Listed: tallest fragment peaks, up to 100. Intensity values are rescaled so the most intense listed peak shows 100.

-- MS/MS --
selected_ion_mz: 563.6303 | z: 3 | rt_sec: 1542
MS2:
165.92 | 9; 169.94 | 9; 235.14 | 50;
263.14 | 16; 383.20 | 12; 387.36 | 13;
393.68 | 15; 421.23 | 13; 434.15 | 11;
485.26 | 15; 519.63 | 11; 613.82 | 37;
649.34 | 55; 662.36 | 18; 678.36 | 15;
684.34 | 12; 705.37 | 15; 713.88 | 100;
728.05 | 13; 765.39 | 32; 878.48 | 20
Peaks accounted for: 765.39 -> y7, 383.20 -> y7^2+, 878.48 -> y8 +L, 678.36 -> y13^2+, 713.88 -> y14^2+ +A, 263.14 -> b2 +YV, 705.37 -> y14-NH3^2+, 235.14 -> a2
Candidate sequences:
* YVAGPSHVLPTYGTAR: strong, 90%
Modified residues: none; Precursor error: +0.5 ppm; Intensity explained: 53%; Cleavages seen: 4 of 15; From protein: Histidinol dehydrogenase (hisD, A0A0D8FRQ7); Residues: 371-386; Measured neutral mass: 1687.869 Da; Specificity: one end was not made by the enzyme; Stretches of unproven order: Y1-V2, G4-V8, P10-R16

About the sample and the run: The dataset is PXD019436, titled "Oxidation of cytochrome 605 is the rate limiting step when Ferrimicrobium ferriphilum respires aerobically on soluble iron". The sample was obtained from Ferrimicrobium acidiphilum DSM 19497. Sample conditions: strain: DSM 19497; material: cells. Digestion was done with trypsin. Spectra from Orbitrap Fusion, fragmentation method HCD.